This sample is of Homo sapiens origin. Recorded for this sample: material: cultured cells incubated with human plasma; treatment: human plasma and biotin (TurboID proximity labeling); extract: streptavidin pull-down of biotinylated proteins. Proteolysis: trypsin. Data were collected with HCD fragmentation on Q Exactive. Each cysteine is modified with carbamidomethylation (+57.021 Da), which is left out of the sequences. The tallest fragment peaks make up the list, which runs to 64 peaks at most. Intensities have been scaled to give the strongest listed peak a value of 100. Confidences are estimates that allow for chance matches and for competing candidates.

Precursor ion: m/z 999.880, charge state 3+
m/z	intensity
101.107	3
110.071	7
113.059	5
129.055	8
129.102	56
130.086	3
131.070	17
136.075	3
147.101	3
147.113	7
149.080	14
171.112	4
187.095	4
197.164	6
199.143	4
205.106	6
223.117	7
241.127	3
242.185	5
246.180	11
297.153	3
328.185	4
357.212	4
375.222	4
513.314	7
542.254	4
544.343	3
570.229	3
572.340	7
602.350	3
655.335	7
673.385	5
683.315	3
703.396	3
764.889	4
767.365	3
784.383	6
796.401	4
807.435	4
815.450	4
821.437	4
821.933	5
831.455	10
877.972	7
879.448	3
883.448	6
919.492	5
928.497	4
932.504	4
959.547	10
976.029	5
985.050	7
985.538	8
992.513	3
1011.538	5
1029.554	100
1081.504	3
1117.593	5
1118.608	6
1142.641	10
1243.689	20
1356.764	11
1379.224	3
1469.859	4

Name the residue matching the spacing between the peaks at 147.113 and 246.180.
The interval measures 99.067 and matches valine (V), residue mass 99.068.

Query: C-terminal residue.
K = lysine.

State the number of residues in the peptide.
Length: 29 residues.

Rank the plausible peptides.
KISGSVTSAKPGYHDIITIPTGATNIEVK
Reliability: 0.99

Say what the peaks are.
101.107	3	a1
110.071	7	imm(H)
113.059	5	?
129.055	8	?
129.102	56	y1-H2O
130.086	3	y1-NH3
131.070	17	?
136.075	3	imm(Y)
147.101	3	?
147.113	7	y1
149.080	14	?
171.112	4	?
187.095	4	?
197.164	6	?
199.143	4	?
205.106	6	?
223.117	7	?
241.127	3	?
242.185	5	b2
246.180	11	y2
297.153	3	?
328.185	4	?
357.212	4	y3-H2O
375.222	4	y3
513.314	7	?
542.254	4	int PTGATN
544.343	3	a6
570.229	3	int PGYHD
572.340	7	b6
602.350	3	y5
655.335	7	?
673.385	5	b7
683.315	3	int PGYHDI
703.396	3	y6
764.889	4	b15²⁺
767.365	3	?
784.383	6	?
796.401	4	?
807.435	4	?
815.450	4	?
821.437	4	b16²⁺
821.933	5	b16²⁺ isotope
831.455	10	b9
877.972	7	b17²⁺
879.448	3	?
883.448	6	?
919.492	5	b18-H2O²⁺
928.497	4	b18²⁺
932.504	4	y9
959.547	10	b10
976.029	5	b19-H2O²⁺
985.050	7	b19²⁺
985.538	8	?
992.513	3	?
1011.538	5	y10-H2O
1029.554	100	y10
1081.504	3	?
1117.593	5	?
1118.608	6	?
1142.641	10	y11
1243.689	20	y12
1356.764	11	y13
1379.224	3	?
1469.859	4	y14

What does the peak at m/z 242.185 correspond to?
m/z: 242.185 | Ion: b2 | Description: the first 2 residues (KI), charge 1+